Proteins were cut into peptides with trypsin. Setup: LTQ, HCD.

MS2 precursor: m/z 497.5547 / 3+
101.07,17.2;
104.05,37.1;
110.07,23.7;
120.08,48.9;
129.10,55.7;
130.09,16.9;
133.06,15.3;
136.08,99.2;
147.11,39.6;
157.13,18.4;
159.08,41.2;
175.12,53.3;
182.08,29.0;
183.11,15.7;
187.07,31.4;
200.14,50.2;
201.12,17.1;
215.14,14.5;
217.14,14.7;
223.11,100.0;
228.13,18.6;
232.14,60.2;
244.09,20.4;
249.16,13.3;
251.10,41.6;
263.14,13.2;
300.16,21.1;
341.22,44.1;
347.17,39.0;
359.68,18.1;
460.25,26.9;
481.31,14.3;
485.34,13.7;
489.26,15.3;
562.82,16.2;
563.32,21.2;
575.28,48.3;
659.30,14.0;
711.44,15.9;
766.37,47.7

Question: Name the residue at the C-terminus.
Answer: Arginine (R).

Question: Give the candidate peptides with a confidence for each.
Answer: DAIEGMNGQDLDGR [very high, 99%]

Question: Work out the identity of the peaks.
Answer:
101.07: Imm-Q
104.05: Imm-M
159.08: a2
175.12: y1
187.07: b2
232.14: y2
300.16: b3
347.17: y3
460.25: y4
575.28: y5